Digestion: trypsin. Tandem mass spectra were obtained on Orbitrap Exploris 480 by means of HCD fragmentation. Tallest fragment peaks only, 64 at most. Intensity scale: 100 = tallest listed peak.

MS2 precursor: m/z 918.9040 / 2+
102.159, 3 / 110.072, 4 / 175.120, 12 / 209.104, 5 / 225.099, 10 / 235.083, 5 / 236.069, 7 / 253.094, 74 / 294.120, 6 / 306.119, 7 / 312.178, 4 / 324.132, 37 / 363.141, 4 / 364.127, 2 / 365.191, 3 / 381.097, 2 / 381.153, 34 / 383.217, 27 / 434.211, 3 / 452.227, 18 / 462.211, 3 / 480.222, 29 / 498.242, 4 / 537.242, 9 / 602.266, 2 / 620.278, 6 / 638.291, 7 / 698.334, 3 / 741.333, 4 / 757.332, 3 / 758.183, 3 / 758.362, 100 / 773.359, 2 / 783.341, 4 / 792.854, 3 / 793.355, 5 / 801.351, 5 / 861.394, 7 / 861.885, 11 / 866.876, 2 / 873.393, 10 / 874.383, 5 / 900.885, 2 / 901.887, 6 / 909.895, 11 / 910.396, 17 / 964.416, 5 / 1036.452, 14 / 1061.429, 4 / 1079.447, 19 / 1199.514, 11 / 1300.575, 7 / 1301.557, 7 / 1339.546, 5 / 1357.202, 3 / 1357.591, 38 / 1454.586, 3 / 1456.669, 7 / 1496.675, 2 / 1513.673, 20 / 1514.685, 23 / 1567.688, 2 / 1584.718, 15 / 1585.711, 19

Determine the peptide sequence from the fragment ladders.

In neutral form, the 2+ precursor at m/z 918.9040 has a mass of 1835.793 Da.

y series, C-terminal residue first, counted from water plus a proton (19.018):
y1 175.120: +156.102 = R
y2 312.178: +137.058 = H
y3 383.217: +71.039 = A
y4 498.242: +115.025 = D
y6 758.362: +260.120 = possibly L/I + M(+15.99), or P + Y
y7 873.393: +115.031 = D
y8 1036.452: +163.059 = Y
y9 1199.514: +163.062 = Y
y10 1300.575: +101.061 = T
y11 1357.591: +57.016 = G
y12 1456.669: +99.078 = V
y13 1513.673: +57.004 = G
y14 1584.718: +71.045 = A
From the last y ion to the intact peptide (MH+): 252.08 = possibly D + H

Reading the b ions from the N-terminus, with a proton (1.007) as the start:
b2 253.094: +252.087 = possibly D + H
b3 324.132: +71.038 = A
b4 381.153: +57.021 = G
b5 480.222: +99.069 = V
b6 537.242: +57.020 = G
b7 638.291: +101.049 = T
b8 801.351: +163.060 = Y
b9 964.416: +163.065 = Y
b10 1079.447: +115.031 = D
b12 1339.546: +260.099 = possibly E + M, or P + Y
b13 1454.586: +115.040 = D
From the last b ion to the whole peptide (MH+, less water): 364.20 = a gap of unknown composition

Together the steps give [252.087]AGVGTYYD[260.099]DAHR, with each open stretch written as its mass.

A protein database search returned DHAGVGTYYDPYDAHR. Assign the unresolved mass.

DH weighs 252.086, for the gap of 252.087.
PY weighs 260.116, for the gap of 260.099.
Total: 1835.786 Da calculated, 1835.793 Da from the precursor.

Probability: 99%
Fragment annotation:
mz,ion
110.072,imm(H)
175.120,y1
209.104,internal HA
225.099,a2
235.083,b2-H2O
253.094,b2
306.119,b3-H2O
312.178,y2
324.132,b3
363.141,b4-H2O
365.191,internal HAGV
381.153,b4
383.217,y3
452.227,a5
462.211,b5-H2O
480.222,b5
498.242,y4
537.242,b6
620.278,b7-H2O
638.291,b7
741.333,y6-NH3
757.332,y13²⁺
758.362,y6
773.359,a8
783.341,b8-H2O
792.854,y14²⁺
793.355,y14²⁺ isotope
801.351,b8
861.394,y15²⁺
873.393,y7
909.895,precursor-H2O²⁺
910.396,precursor-NH3²⁺
964.416,b9
1036.452,y8
1061.429,b10-H2O
1079.447,b10
1199.514,y9
1300.575,y10
1339.546,b12
1357.591,y11
1454.586,b13
1456.669,y12
1513.673,y13
1514.685,y13 isotope
1567.688,y14-NH3
1584.718,y14
1585.711,y14 isotope